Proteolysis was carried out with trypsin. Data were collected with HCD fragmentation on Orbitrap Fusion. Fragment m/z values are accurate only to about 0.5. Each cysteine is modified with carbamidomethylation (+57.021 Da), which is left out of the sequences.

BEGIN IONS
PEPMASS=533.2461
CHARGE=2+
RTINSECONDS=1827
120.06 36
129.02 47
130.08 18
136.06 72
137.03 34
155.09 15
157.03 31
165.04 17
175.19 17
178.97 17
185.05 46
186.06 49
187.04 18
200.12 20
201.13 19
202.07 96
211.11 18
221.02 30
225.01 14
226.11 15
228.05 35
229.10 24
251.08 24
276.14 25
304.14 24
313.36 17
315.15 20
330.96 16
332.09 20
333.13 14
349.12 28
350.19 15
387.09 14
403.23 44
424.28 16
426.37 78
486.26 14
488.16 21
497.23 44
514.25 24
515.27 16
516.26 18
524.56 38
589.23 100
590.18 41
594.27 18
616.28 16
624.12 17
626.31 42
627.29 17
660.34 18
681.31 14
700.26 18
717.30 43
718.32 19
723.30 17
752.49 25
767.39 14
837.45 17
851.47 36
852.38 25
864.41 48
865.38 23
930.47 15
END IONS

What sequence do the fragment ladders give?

The precursor m/z of 533.2461 at charge 2+ translates to a neutral mass of 1064.478 Da.

y ladder, starting at 19.018 for water plus a proton, read from the C-terminus:
y1 175.19: +156.17 = R
y3 403.23: +228.04 = a mass that would fit D + L/I, or E + V, or M + P, or N + N
y4 589.23: +186.00 = W
y5 717.30: +128.07 = K/Q
y6 864.41: +147.11 = F
Between the last y ion and the whole peptide (MH+): 201.07 = a mass that would fit N + S

b series, N-terminal end first, starting from the mass of a proton (1.007):
b2 202.07: +201.06 = a mass that would fit N + S
b3 349.12: +147.05 = F

These singly charged ions give only part of the sequence: <201.06>F(K/Q)W<228.04>R.

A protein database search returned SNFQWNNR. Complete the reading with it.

201.06: SN, 201.075 by calculation
228.04: NN, 228.086 by calculation
Peptide mass: 1064.479 Da (calculated).

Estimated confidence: confident
Annotated peaks: 120.06 immonium F; 157.03 y1-H2O; 175.19 y1; 185.05 b2-NH3; 202.07 b2; 332.09 b3-NH3; 349.12 b3; 403.23 y3; 524.56 prec-H2O²⁺; 589.23 y4; 590.18 y4 M+1; 700.26 y5-NH3; 717.30 y5; 718.32 y5 M+1; 864.41 y6; 865.38 y6 M+1